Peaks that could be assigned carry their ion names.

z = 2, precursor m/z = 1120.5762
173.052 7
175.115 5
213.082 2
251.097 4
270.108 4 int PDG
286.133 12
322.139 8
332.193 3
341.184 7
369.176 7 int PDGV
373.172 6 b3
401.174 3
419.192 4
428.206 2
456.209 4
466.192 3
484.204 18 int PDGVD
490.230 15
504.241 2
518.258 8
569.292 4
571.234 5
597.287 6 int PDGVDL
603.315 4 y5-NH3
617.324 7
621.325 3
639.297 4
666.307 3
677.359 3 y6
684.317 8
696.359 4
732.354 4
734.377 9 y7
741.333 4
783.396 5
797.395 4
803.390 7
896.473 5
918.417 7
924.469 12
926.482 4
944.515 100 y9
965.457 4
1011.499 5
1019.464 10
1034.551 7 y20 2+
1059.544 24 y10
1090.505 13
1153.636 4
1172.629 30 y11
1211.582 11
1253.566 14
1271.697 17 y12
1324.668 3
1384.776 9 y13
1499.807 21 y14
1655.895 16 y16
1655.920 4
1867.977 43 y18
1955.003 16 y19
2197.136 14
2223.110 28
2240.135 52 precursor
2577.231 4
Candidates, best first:
#1 (+43.01)-EISPDGVDLVLDPLGGSETKR (90%)
Formula: C95H158N26O36
Theoretical neutral mass: 2239.1332 Da
Precursor mass error: +2.1 ppm
Bond coverage: 12 of 20
Source protein: Enoyl reductase (ER) domain-containing protein (NEMVEDRAFT_v1g86996, A7RMP3)
Protein positions: 240-260
Precursor neutral mass: 2239.138 Da

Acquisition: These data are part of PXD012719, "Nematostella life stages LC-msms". The sample was taken from Nematostella vectensis. Digestion enzyme: trypsin. Data acquired on Q Exactive. Fragments with a clear isotope pattern were recalculated as singly charged ions.